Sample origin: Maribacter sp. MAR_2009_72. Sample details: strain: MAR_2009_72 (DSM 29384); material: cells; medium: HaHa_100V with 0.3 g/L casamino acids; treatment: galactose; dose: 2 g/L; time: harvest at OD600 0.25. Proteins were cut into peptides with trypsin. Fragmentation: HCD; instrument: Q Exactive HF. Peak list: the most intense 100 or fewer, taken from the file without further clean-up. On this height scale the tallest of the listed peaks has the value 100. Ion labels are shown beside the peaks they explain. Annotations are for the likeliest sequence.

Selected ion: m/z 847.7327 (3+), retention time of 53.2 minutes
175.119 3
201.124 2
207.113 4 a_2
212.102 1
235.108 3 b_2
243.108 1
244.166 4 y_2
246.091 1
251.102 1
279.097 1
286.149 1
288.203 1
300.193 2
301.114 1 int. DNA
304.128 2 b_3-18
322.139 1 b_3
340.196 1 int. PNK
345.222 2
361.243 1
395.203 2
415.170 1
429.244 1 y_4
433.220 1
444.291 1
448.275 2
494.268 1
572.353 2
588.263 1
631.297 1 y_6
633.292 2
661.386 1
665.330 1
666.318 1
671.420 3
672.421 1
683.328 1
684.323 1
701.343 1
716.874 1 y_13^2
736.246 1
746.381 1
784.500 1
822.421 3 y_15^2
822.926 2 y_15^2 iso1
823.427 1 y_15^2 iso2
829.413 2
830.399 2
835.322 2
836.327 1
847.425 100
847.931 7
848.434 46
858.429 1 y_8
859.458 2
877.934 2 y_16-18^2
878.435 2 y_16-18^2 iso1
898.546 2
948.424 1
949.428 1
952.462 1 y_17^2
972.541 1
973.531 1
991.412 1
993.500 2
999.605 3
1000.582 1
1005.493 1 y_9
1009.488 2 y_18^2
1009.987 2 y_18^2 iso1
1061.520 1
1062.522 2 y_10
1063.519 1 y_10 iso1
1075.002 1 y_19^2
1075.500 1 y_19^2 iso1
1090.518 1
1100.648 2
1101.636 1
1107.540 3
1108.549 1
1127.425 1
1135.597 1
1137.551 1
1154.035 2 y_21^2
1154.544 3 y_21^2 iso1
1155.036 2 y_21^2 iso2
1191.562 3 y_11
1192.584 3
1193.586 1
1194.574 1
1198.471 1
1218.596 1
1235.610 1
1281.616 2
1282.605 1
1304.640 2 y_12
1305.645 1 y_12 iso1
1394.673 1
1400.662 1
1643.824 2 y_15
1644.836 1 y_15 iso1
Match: YASAMNMEPNKLEGFNLSDNAPK, very high, 99%
Modifications: none | Theoretical neutral mass: 2540.1676 Da | Error: +3.4 ppm | Share of listed intensity explained: 19% | Bonds covered: 15 of 22 | Neutral mass: 2540.176 Da